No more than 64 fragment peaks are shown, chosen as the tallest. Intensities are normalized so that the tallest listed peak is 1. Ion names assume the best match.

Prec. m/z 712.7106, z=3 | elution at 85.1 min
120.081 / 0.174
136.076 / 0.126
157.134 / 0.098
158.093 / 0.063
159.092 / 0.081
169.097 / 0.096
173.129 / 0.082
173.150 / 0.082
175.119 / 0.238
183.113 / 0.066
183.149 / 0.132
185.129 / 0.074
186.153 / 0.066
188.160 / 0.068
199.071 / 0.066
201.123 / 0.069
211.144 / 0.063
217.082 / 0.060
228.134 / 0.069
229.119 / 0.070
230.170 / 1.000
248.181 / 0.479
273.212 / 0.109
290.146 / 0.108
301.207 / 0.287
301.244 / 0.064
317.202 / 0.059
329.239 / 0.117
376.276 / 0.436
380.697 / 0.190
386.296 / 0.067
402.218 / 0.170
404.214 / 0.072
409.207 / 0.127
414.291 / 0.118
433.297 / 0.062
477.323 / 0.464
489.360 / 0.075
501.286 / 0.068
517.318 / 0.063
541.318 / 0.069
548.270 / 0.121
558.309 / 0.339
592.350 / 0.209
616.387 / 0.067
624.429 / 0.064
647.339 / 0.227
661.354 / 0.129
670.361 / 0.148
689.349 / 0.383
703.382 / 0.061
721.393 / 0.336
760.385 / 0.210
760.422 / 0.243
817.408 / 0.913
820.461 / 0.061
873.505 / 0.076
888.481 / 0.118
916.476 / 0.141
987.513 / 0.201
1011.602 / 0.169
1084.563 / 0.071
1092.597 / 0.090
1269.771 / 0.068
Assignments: y1 +K[TMT6plex] (376.276) | y2 +T (477.323) | y3 +D (592.350) | y4 +E (721.393) | y5 +V (820.461) | b2 +[TMT6plex]-GD (402.218) | b3 +V (501.286) | b4 +G (558.309) | b5 +M (689.349) | b6 +A (760.385) | b7 +G (817.408) | b8 +V (916.476) | b9 +A (987.513) | y4-H2O (703.382) | a5 (661.354) | a8 (888.481) | internal AGV (228.134) | intact tag (230.170)
Assignment: [TMT6plex]-GDVGMAGVAIDTVEDTK[TMT6plex]
Confidence in the match: 0.99
Other contenders: none
PTMs: a TMT 6/10/11-plex tag on the N-terminus and a TMT 6/10/11-plex tag on K17 | Molecular formula: C85[13C]8H156N20[15N]2O32S | Theoretical neutral mass: 2135.1186 Da | Explained intensity: 51% | Backbone bonds with an ion: 13 of 16 | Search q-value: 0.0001 | Source protein: Methylmalonyl-CoA mutase, mitochondrial (Mmut, P16332) | Location: 153-169 | Observed mass: 2135.110 Da

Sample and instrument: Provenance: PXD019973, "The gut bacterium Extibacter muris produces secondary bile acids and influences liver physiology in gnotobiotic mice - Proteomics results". The sample material stems from Mus musculus. Digestion was done with trypsin. Mass spectrometer: Q Exactive HF.